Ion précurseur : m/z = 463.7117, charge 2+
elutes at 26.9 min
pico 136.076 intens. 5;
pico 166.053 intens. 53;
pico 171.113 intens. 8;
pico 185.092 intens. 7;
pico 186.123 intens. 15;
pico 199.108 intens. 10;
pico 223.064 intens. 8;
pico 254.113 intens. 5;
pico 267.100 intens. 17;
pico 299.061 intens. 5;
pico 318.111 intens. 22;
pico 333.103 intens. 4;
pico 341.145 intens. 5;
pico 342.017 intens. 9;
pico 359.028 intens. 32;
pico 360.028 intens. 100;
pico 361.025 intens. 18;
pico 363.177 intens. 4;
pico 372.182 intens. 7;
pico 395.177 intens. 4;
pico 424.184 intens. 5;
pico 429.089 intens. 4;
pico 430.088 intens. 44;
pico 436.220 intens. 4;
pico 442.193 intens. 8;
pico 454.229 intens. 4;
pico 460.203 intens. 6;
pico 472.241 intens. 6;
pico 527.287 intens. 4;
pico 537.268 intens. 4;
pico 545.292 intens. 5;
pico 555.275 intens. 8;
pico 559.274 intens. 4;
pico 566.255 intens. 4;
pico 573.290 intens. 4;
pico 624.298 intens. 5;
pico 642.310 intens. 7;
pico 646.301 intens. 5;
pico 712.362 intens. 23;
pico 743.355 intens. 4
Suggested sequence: TPSSSLSTM(+15.99)
Match probability: 0.95
Modifications: oxidation on M9; Elemental formula: C36H63N9O17S; Calculated mass: 925.4063 Da; Precursor error: +2.8 ppm; Intensity explained: 28%; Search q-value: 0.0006; Protein: Protein phosphatase 1 regulatory subunit 12A (PPP1R12A, O14974); Protein's organism: Homo sapiens; Measured neutral mass: 925.409 Da; Order taken from the database: T1-P2
Assignments:
| m/z | ion |
|---|---|
| 166.053 | y1 |
| 171.113 | a2 |
| 199.108 | b2 |
| 267.100 | y2 |
| 442.193 | b5-H2O |
| 460.203 | b5 |
| 472.241 | PSSSL internal |
| 545.292 | a6 |
| 555.275 | b6-H2O |
| 559.274 | PSSSLS internal |
| 573.290 | b6 |
| 642.310 | b7-H2O |
| 743.355 | b8-H2O |

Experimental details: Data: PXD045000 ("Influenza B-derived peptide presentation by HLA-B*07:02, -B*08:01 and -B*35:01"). The sample was obtained from Homo sapiens. Conditions of this sample: strain: C1R.B*35:01; material: B-lymphoblastoid cells; genotype: transfected with HLA-B*35:01; treatment: uninfected; extract: HLA class I peptides immunopurified with W6/32 antibody; fraction: pool 1. No digest: the peptides were measured without adding a protease. Data were collected on Q Exactive.